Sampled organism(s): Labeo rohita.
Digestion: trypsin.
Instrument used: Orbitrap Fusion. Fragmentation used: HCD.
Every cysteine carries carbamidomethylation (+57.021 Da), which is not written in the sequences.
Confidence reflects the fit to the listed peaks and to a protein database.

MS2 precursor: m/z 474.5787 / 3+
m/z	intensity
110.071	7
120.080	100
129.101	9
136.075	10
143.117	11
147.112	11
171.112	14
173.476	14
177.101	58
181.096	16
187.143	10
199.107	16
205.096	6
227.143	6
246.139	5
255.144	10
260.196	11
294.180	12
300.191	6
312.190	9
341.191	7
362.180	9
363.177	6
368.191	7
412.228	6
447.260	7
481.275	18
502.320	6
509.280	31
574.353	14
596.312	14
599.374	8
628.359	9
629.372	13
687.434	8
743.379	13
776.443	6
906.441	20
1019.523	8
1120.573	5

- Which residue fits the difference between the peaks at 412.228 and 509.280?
  Here the gap is 97.052, a match for proline (P) with its residue mass of 97.053.

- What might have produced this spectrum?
  #1 GFPTIYFSPAGHK, 0.99

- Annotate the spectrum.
  120.080 = imm F, 177.101 = a2, 509.280 = y5, 906.441 = y8, 181.096 = int PT-H2O, 199.107 = int PT, 596.312 = y6, 171.112 = int PT-CO, 743.379 = y7, 294.180 = int PTI-H2O, 147.112 = y1, 255.144 = y5^2, 136.075 = imm Y, 129.101 = y1-H2O, 312.190 = int PTI, 1019.523 = y9, 341.191 = y3, 110.071 = imm H, 363.177 = int PAGH, 412.228 = y4, 205.096 = b2, 1120.573 = y10

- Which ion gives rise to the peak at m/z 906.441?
  m/z 906.441 = y8; the last 8 residues (YFSPAGHK), charge 1+.

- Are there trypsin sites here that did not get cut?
  Missed sites: 0.

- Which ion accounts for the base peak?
  What appears at m/z 120.080 is imm F, namely the immonium ion of phenylalanine.

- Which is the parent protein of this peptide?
  Protein disulfide-isomerase (H4Q32_018388, A0ABQ8LC66), residues 504 to 516; the same sequence is also encoded elsewhere (other genes: 1).